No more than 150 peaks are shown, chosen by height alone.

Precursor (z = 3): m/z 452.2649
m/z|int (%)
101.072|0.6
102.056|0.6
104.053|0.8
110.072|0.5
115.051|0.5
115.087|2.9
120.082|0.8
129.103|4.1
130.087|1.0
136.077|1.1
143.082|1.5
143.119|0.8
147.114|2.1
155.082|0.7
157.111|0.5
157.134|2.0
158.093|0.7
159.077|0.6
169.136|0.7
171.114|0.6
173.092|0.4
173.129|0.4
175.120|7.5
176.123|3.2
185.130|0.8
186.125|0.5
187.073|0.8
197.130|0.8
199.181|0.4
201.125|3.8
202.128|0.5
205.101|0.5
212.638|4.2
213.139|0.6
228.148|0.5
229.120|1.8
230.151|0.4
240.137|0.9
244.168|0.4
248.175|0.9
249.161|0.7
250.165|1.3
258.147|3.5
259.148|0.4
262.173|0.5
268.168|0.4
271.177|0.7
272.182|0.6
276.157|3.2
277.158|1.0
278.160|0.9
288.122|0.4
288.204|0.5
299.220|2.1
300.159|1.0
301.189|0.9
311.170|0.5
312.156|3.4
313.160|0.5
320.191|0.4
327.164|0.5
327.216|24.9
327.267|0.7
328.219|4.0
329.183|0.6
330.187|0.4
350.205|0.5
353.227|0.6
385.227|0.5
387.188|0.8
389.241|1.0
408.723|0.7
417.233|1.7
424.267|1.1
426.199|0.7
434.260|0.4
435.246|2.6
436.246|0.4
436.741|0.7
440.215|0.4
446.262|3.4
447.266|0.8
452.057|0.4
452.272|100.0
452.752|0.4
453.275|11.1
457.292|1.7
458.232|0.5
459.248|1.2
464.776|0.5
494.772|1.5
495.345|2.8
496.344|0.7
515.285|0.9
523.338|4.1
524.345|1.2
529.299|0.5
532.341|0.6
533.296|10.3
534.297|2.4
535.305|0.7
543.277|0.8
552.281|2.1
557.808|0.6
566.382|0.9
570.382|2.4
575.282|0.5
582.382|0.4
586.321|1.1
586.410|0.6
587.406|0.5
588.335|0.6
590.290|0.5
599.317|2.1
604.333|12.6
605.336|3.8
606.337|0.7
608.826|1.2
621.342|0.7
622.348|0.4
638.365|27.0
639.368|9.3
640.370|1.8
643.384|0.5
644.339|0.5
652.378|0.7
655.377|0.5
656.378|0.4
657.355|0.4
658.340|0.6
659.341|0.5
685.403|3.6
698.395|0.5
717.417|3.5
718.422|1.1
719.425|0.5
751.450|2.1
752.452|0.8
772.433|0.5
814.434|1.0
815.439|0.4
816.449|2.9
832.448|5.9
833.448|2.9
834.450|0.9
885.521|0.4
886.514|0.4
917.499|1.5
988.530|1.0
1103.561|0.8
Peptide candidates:
  RAVPVDLASGIEK (0.99)
Elemental formula: C59H103N17O19
Calculated mass: 1353.7616 Da
Error: +8.3 ppm
Bonds covered: 11 of 12
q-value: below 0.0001
Observed mass: 1353.773 Da
Stretches of unproven order: R1-A2
Peak assignments: immonium E = 102.056; y1-H2O = 129.103; y1-NH3 = 130.087; internal AV-CO = 143.119; y1 = 147.114; internal LA-CO = 157.134; internal AS = 159.077; internal VP-CO = 169.136; internal AV = 171.114; internal LA = 185.130; internal VP = 197.130; internal DL-CO = 201.125; internal DL-CO iso1 = 202.128; b4^2 = 212.638; b4^2 iso1 = 213.139; b2 = 228.148; internal DL = 229.120; y2-H2O = 258.147; y2-H2O iso1 = 259.148; b5^2 = 262.173; internal AVP = 268.168; y2 = 276.157; y2 iso1 = 277.158; a3 = 299.220; internal DLA = 300.159; b6-NH3^2 = 311.170; internal PVD = 312.156; internal PVD iso1 = 313.160; b3 = 327.216; b3 iso1 = 328.219; internal LASG = 329.183; y7-H2O^2 = 350.205; internal DLAS = 387.188; y3 = 389.241; b4 = 424.267; y4 = 446.262; y4 iso1 = 447.266; a5 = 495.345; a5 iso1 = 496.344; y5-H2O = 515.285; b5 = 523.338; b5 iso1 = 524.345; y5 = 533.296; y5 iso1 = 534.297; y5 iso2 = 535.305; y6-H2O = 586.321; y6 = 604.333; y6 iso1 = 605.336; y6 iso2 = 606.337; b6-NH3 = 621.342; b6-NH3 iso1 = 622.348; b6 = 638.365; b6 iso1 = 639.368; b6 iso2 = 640.370; y7 = 717.417; y7 iso1 = 718.422; y7 iso2 = 719.425; b7 = 751.450; b7 iso1 = 752.452; y8-H2O = 814.434; y8-H2O iso1 = 815.439; y8 = 832.448; y8 iso1 = 833.448; y8 iso2 = 834.450

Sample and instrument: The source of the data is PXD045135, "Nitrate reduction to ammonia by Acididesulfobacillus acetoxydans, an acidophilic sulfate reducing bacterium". Sample organism: Acididesulfobacillus acetoxydans. Sample conditions: strain: DSM 29876; material: cells; medium: anoxic basal medium with glycerol and yeast extract; time: mid-exponential phase; treatment: nitrate as electron acceptor (20 mM nitrate). The peptides come from proteins digested with trypsin. Data were collected with HCD fragmentation on Orbitrap Exploris 480.